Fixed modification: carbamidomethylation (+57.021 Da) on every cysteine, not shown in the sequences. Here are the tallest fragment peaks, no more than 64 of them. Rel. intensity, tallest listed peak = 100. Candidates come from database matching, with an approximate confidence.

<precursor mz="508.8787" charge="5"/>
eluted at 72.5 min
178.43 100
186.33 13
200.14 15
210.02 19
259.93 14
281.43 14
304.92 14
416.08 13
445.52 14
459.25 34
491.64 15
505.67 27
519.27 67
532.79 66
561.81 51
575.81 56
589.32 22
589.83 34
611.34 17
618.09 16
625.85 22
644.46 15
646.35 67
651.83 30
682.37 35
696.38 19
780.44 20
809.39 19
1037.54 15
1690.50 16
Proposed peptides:
* TKLEEHLEGIVNIFHQYSVRK: 0.90
PTMs: none; Share of listed intensity explained: 41%; Organism: Homo sapiens; Residues whose order the peaks leave open: T1-G9, Q16-K21
Assignments: 780.44 y6; 459.25 y7^2; 532.79 y8^2; 646.35 y10^2; 1037.54 b9; 519.27 b9^2; 575.81 b10^2; 682.37 b12^2

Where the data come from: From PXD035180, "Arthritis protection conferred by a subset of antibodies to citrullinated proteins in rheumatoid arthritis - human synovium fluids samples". The sample material stems from Homo sapiens. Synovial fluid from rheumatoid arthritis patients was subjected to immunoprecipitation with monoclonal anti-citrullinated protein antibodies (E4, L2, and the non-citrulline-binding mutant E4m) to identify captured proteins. Conditions of this sample: material: synovial fluid, immunoprecipitated; clinical group: rheumatoid arthritis. Proteins were digested with trypsin. Precursors were fragmented using HCD; instrument: Orbitrap Fusion Lumos.